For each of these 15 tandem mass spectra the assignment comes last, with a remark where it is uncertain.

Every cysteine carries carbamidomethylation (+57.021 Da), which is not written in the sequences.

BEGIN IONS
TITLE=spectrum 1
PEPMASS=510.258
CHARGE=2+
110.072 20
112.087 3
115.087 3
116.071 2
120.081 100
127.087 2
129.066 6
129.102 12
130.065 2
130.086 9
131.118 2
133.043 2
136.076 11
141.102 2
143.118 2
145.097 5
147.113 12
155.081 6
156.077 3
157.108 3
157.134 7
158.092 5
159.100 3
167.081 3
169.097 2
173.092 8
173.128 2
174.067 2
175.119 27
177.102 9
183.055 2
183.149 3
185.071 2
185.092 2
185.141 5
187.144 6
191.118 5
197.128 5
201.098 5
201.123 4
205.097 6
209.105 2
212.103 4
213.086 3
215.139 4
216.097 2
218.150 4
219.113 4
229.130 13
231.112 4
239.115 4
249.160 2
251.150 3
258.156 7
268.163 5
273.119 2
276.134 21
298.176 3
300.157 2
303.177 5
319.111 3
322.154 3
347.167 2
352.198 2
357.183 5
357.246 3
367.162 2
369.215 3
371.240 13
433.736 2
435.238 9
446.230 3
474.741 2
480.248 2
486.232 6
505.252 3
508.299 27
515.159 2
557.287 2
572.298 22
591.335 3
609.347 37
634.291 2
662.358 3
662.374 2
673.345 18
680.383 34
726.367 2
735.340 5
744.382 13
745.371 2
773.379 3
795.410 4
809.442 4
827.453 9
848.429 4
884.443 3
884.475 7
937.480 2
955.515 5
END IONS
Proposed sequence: no confident match

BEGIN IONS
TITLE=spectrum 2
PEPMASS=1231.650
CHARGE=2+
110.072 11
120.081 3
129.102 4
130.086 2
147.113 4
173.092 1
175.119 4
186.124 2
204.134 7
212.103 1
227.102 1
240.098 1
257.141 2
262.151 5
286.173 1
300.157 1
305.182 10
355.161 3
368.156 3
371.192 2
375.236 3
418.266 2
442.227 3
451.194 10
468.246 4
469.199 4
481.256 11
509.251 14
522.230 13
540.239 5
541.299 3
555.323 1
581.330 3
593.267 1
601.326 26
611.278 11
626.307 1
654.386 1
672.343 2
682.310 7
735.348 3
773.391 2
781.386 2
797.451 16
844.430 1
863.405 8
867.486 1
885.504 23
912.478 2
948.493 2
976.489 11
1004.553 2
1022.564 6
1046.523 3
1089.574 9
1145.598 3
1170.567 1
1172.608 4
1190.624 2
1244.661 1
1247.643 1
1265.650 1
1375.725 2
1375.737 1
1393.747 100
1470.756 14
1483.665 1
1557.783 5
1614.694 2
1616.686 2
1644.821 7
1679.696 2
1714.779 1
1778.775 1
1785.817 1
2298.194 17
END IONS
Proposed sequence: unknown

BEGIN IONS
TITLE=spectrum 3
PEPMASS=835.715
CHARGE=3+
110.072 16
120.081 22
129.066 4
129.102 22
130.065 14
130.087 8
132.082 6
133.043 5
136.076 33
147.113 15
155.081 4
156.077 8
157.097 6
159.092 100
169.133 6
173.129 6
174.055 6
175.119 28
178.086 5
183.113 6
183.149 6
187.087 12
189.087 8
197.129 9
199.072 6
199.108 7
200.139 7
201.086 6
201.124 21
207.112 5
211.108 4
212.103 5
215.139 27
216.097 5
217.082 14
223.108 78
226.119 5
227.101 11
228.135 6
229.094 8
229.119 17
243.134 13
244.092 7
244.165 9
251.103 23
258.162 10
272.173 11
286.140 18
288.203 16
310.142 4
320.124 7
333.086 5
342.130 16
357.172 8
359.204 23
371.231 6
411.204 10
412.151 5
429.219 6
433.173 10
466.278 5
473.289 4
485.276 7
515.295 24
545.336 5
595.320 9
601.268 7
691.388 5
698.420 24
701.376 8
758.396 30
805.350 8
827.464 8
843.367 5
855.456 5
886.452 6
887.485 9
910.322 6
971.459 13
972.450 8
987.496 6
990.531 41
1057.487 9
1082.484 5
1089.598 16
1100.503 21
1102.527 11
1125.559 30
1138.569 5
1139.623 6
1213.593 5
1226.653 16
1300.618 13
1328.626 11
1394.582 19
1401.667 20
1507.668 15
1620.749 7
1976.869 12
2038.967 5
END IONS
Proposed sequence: none found

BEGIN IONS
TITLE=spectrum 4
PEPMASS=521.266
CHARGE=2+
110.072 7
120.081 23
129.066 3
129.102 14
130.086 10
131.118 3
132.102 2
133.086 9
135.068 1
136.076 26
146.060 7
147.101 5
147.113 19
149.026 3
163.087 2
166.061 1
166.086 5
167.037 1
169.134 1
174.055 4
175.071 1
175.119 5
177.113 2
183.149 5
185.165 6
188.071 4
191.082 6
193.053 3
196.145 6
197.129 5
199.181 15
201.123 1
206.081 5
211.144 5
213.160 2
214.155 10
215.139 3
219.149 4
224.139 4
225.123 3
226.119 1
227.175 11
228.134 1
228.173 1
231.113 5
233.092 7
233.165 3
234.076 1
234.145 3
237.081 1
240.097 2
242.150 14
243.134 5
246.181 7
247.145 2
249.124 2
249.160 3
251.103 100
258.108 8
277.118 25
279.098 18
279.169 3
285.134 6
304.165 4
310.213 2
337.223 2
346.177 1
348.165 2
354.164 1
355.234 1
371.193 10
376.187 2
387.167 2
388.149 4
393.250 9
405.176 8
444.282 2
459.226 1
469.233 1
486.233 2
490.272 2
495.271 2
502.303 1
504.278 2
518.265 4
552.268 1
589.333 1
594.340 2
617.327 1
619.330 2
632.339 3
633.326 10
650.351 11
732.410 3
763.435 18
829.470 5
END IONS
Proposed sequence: DYLQEFVK
Match probability: 75%
Could also be: none
What each peak is: y1 = 147.113, y2 = 246.181, y3 = 393.250, y5 = 650.351, y6 = 763.435, b2 = 279.098, y1-H2O = 129.102, y1-NH3 = 130.086, y4-H2O = 504.278, y5-H2O = 632.339, y5-NH3 = 633.326, a2 = 251.103, int. LQ-CO = 214.155, int. FV-CO = 219.149, int. QE-H2O = 240.097, int. LQ = 242.150, int. FV = 247.145, int. EF-CO = 249.124, int. QE = 258.108, int. EF = 277.118, int. LQE = 371.193, int. EFV = 376.187, int. QEF-H2O = 387.167, int. QEF = 405.176, int. LQEF = 518.265, imm. F = 120.081, imm. Y = 136.076

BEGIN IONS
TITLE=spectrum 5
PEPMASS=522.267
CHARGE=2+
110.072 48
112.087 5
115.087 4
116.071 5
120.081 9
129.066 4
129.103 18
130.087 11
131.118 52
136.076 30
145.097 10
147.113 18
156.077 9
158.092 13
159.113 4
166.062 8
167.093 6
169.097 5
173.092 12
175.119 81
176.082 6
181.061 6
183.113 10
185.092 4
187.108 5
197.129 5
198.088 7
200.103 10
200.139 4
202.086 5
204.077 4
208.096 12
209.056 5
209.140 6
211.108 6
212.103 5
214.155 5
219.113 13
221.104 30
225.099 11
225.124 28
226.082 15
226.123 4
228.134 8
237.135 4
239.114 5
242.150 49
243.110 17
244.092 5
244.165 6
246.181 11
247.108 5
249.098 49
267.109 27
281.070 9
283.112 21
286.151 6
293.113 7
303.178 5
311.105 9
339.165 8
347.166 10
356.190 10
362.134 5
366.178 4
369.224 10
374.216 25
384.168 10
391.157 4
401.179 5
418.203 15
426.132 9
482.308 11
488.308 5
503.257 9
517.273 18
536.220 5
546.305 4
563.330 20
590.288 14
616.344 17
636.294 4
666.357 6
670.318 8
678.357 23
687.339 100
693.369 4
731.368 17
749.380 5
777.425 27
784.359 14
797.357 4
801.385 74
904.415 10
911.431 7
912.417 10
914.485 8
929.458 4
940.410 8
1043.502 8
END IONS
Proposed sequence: EHVDQFIR
Match probability: 80%
Could also be: none
What each peak is: y1 = 175.119, y4 = 563.330, y5 = 678.357, y6 = 777.425, y7 = 914.485, b2 = 267.109, b3 = 366.178, y1-NH3 = 158.092, y4-NH3 = 546.305, b2-H2O = 249.098, a2 = 239.114, imm. H = 110.072, imm. R-NH3 = 112.087, imm. F = 120.081

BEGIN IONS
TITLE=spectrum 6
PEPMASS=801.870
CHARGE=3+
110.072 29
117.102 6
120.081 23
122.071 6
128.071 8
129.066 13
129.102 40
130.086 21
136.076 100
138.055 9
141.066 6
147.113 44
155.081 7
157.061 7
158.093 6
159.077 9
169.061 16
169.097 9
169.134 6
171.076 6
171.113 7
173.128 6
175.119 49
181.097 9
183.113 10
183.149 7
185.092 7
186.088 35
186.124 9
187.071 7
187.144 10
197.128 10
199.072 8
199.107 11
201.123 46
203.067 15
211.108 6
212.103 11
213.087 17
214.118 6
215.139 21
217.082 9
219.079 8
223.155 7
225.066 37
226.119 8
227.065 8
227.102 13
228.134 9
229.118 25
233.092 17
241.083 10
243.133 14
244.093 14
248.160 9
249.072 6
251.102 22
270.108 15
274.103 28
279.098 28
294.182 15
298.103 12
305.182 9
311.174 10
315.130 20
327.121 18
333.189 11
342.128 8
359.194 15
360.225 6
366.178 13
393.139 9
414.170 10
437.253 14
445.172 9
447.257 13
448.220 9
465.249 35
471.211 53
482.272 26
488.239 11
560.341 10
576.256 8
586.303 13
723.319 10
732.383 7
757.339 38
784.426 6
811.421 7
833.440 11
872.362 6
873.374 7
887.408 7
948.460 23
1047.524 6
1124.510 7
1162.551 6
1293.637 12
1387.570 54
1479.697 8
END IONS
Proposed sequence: unassigned

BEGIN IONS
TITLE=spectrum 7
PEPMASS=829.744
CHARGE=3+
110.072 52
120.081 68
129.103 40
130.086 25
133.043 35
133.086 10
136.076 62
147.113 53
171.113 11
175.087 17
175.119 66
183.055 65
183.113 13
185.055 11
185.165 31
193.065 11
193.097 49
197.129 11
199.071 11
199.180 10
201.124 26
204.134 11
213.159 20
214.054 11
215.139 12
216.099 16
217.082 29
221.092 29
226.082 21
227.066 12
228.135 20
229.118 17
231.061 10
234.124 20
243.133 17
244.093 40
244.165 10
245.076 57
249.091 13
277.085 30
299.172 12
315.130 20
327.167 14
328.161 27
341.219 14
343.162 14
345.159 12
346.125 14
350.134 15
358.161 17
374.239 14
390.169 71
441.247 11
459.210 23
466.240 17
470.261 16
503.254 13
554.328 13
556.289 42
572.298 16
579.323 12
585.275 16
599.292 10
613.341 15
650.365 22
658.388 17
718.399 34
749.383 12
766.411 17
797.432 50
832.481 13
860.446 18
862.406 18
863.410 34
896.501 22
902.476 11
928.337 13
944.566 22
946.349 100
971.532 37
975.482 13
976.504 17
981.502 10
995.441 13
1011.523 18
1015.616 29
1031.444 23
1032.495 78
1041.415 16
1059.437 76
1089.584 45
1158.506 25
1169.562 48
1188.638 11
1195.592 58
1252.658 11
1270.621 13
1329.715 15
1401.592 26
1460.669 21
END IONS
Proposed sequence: TM(+15.99)CAHSQNLVNEAAIISEELIK
Match probability: 90%
Could also be: none
What each peak is: y1 = 147.113, y6 = 718.399, y8 = 944.566, y12 = 1329.715, b2 = 249.091, b8 = 946.349, b9 = 1059.437, b10 = 1158.506, b12 = 1401.592, y1-H2O = 129.103, y1-NH3 = 130.086, b8-H2O = 928.337, b9-CH4SO = 995.441, b9-H2O = 1041.415, a9 = 1031.444, int. NEA = 315.130, int. VNE = 343.162, int. SEE = 346.125, int. NLVN = 441.247, int. ISEE = 459.210, imm. H = 110.072, imm. C(cam) = 133.043

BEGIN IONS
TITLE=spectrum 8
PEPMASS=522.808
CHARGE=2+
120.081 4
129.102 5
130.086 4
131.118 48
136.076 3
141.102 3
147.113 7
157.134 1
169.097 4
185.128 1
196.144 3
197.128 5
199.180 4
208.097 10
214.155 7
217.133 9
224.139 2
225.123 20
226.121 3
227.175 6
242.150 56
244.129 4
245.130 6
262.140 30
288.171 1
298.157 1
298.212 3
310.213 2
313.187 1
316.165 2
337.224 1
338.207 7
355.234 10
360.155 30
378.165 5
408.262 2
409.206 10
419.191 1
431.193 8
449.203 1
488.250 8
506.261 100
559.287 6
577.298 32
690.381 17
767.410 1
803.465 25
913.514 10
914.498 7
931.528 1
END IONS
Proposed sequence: LQLLAPFDK
Match probability: 99%
Could also be: none
What each peak is: y1 = 147.113, y2 = 262.140, y3 = 409.206, y4 = 506.261, y5 = 577.298, y6 = 690.381, y7 = 803.465, y8 = 931.528, b2 = 242.150, b3 = 355.234, y1-H2O = 129.102, y1-NH3 = 130.086, y2-H2O = 244.129, y4-H2O = 488.250, y5-H2O = 559.287, y8-H2O = 913.514, y8-NH3 = 914.498, b2-H2O = 224.139, b2-NH3 = 225.123, b3-H2O = 337.224, b3-NH3 = 338.207, a2 = 214.155, int. AP-CO = 141.102, int. LA-CO = 157.134, int. AP = 169.097, int. LA = 185.128, int. LL-CO = 199.180, int. PF-CO = 217.133, int. LL = 227.175, int. PF = 245.130, int. LLA = 298.212, int. APF = 316.165, int. PFD = 360.155, int. APFD = 431.193, imm. F = 120.081

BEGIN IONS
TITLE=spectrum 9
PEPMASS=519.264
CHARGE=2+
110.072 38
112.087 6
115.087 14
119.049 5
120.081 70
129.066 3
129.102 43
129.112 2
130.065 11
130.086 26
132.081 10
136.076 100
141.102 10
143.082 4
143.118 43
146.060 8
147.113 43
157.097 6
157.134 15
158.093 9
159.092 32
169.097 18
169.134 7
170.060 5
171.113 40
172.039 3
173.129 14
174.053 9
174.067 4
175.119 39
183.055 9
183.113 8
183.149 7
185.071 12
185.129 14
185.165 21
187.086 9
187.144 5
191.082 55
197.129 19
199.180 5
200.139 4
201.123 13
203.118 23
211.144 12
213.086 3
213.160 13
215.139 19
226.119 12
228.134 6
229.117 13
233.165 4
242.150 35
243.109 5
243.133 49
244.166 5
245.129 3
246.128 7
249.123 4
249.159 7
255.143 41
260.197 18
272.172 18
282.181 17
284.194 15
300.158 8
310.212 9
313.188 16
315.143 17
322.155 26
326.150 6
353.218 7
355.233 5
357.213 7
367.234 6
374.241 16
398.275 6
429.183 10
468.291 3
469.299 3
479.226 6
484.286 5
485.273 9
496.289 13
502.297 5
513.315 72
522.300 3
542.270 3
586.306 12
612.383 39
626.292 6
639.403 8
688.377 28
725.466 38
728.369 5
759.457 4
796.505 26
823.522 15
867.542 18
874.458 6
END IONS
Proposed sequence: YWWQNLK
Match probability: 95%
Could also be: none
What each peak is: y1 = 147.113, y2 = 260.197, y3 = 374.241, y4 = 502.297, y5 = 688.377, y6 = 874.458, y1-H2O = 129.102, y1-NH3 = 130.086, y3-NH3 = 357.213, y4-H2O = 484.286, y4-NH3 = 485.273, a2 = 322.155, imm. Y = 136.076, imm. W = 159.092

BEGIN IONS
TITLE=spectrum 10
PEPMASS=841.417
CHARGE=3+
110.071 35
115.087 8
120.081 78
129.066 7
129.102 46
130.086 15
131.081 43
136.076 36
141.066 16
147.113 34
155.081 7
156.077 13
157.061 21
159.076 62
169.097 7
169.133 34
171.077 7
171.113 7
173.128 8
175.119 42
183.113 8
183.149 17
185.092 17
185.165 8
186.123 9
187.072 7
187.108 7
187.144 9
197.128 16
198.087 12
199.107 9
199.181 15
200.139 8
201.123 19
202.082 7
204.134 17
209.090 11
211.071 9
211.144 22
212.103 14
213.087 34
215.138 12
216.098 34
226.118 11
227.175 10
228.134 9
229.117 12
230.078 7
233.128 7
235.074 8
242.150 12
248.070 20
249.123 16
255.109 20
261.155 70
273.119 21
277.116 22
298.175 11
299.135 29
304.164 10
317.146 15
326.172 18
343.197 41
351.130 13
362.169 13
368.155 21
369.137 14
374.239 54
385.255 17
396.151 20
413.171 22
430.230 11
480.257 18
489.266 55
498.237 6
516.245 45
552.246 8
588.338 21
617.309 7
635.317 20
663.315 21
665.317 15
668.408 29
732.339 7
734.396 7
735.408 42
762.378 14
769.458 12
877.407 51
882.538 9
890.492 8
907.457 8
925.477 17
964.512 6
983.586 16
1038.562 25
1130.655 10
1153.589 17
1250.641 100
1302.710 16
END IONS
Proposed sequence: unknown

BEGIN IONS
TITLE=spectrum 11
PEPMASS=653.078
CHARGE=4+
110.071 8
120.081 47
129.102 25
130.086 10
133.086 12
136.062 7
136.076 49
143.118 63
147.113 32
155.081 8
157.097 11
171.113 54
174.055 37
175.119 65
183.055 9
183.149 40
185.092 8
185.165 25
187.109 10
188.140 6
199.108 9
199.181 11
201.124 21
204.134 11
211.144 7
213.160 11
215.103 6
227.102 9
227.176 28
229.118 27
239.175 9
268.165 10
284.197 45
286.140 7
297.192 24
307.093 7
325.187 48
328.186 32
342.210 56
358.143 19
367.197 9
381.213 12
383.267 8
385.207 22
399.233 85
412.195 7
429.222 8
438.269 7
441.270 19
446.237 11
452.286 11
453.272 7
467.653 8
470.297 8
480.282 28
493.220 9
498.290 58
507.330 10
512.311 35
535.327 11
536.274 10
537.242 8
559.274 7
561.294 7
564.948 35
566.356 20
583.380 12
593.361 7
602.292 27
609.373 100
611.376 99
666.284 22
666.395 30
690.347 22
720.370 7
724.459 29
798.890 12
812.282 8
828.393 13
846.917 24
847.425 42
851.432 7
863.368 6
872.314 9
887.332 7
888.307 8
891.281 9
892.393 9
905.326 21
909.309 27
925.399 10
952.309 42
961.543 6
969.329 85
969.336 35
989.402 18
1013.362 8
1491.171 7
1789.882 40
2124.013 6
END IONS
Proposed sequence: none found

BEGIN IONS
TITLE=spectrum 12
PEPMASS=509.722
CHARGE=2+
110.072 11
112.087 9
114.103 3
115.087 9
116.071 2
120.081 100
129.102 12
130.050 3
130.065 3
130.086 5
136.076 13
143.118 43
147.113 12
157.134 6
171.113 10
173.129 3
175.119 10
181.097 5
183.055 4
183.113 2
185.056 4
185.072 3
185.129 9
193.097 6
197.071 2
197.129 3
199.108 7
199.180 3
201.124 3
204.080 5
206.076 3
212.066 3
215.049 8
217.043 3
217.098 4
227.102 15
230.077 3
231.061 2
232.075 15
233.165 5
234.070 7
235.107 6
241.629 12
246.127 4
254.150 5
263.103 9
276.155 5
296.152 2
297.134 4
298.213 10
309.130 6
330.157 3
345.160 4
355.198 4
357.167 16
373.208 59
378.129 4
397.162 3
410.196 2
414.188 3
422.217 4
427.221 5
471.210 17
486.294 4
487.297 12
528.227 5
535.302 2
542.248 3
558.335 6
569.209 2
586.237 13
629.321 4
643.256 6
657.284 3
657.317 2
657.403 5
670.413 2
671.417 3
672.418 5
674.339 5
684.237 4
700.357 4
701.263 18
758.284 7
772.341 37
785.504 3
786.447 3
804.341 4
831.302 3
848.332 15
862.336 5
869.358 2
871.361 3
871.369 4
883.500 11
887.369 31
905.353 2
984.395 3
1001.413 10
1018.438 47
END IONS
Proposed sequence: no reliable match

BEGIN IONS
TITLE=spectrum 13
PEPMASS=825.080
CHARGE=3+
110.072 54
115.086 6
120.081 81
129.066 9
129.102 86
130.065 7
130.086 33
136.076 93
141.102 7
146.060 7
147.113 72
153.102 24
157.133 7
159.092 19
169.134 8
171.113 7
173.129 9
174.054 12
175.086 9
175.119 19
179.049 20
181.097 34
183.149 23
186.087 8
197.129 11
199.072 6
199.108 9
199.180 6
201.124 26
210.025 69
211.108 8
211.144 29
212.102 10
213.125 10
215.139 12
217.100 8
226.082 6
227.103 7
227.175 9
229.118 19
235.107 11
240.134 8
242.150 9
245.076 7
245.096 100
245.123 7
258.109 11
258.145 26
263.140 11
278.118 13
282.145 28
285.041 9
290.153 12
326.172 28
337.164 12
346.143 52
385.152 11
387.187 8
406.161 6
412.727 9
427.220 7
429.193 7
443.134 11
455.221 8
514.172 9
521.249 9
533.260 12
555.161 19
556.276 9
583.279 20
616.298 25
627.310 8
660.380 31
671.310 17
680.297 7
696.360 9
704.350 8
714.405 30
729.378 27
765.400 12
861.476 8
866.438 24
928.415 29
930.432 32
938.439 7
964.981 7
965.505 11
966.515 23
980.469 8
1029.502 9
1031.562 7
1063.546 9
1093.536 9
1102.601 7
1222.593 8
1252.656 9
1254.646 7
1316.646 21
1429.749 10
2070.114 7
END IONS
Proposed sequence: no reliable match

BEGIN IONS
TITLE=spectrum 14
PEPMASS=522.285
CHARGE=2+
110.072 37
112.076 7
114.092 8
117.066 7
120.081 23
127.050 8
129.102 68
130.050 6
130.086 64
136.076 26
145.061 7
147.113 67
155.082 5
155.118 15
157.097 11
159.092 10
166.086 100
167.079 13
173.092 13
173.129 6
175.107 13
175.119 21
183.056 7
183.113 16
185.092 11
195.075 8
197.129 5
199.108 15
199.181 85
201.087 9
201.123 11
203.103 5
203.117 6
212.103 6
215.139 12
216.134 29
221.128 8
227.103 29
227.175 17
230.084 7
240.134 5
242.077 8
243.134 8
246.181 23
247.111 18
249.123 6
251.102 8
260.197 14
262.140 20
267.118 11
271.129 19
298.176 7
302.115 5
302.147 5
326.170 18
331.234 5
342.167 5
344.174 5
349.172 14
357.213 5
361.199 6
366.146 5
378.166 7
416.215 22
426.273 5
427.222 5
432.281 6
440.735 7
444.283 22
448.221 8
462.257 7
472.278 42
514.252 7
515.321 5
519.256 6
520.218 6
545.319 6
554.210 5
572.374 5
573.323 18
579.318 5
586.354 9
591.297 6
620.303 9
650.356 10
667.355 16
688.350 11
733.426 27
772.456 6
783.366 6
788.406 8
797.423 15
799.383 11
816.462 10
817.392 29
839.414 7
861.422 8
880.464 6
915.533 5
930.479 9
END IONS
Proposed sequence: LLEDTPEVK
Match probability: 99%
Could also be: none
What each peak is: y1 = 147.113, y2 = 246.181, y4 = 472.278, y5 = 573.323, y6 = 688.350, y7 = 817.392, y8 = 930.479, b2 = 227.175, y1-H2O = 129.102, y1-NH3 = 130.086, y3-H2O = 357.213, y7-H2O = 799.383, a2 = 199.181, int. PEV = 326.170, int. TPEV = 427.222

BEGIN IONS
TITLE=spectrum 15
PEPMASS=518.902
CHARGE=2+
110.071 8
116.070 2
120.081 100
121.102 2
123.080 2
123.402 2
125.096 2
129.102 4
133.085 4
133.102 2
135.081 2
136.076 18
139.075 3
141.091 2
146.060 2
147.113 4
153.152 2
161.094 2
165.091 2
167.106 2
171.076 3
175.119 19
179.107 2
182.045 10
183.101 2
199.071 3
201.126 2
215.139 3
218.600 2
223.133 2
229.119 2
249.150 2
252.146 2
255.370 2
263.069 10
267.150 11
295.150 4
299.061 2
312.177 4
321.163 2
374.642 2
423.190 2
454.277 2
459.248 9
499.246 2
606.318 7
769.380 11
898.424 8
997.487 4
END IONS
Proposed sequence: no reliable match

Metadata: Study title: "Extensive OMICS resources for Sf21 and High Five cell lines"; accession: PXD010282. Species in the dataset: Spodoptera frugiperda and Trichoplusia ni. The protease used was trypsin. Fragment peaks have been charge-reduced to 1+ wherever their charge could be determined.